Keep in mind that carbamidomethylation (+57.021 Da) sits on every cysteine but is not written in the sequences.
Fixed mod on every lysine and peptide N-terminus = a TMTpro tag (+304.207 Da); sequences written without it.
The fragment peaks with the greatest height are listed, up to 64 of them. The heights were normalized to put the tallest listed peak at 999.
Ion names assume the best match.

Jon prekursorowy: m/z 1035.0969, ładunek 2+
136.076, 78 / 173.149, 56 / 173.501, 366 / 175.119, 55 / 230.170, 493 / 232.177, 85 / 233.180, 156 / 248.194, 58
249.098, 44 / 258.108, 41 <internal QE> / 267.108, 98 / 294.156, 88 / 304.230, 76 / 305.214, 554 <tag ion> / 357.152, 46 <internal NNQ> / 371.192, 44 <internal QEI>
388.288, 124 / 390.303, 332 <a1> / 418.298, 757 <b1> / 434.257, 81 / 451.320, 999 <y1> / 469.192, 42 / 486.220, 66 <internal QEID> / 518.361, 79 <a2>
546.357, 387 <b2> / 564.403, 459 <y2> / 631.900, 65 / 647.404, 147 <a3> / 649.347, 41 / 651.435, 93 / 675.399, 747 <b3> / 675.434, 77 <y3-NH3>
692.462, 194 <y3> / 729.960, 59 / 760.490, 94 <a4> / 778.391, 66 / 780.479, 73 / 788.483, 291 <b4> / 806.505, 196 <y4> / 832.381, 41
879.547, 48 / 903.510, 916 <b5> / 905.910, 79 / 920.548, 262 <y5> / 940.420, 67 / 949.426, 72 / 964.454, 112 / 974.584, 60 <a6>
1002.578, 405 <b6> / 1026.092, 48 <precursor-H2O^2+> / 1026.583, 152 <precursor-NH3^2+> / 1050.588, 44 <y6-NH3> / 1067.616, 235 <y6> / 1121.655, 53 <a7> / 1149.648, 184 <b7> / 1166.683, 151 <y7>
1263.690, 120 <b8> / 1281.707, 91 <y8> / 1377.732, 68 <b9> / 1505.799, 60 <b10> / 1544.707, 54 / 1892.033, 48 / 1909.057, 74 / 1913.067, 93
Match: LQEIDVFNNQLK
Estimated confidence: confident
Chemical formula: C81[13C]14H155N19[15N]4O27
Calculated mass: 2068.1814 Da
Error: -1.0 ppm
Explained intensity: 74%
Bond coverage: 11 of 11
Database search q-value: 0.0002
Source protein: Intersectin-1 (Itsn1, Q9WVE9)
Location: 596-607
Protein's organism: Rattus norvegicus
Order not fixed by the main ion series: none

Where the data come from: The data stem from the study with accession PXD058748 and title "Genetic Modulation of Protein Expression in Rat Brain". Sample origin: Rattus norvegicus. Conditions of this sample: material: whole brain. Digestion enzyme: trypsin. How were the spectra acquired? On Orbitrap Fusion, using HCD.